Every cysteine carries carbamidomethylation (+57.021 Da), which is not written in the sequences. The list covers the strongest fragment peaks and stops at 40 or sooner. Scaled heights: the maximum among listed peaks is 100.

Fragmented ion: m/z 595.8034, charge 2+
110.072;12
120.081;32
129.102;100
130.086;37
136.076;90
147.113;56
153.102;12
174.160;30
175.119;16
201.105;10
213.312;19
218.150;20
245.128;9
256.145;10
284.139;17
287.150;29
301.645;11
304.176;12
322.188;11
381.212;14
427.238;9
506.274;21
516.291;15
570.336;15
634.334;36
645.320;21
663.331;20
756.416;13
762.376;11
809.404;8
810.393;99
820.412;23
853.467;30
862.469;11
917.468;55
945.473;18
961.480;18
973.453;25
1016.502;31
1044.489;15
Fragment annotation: 129.10: y1-H2O+ | 810.39: b6+ | 136.08: immonium Y | 147.11: y1+ | 130.09: y1-NH3+ | 120.08: immonium F | 1016.50: a8+ | 287.15: b2-NH3+ | 973.45: b7+ | 218.15: y2+ | 1044.49: b8+ | 381.21: y3+ | 304.18: b2+ | 245.13: internal PF
Sequence: FRPFFN(+0.98)YAK (98%)
PTMs: deamidation on N6 | Molecular formula: C60H79N13O13 | Monoisotopic mass: 1189.5920 Da | Share of listed intensity explained: 55% | Backbone bonds with an ion: 4 of 8

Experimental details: The sample was sourced from Xenopus laevis. Sample conditions: material: calvaria bone (frontoparietal); time: stage NF60 (metamorphic tadpole). Proteolytic enzyme: trypsin. Mass spectrometer: Q Exactive HF-X. Where isotope peaks gave a fragment's charge, it was converted to its singly charged m/z.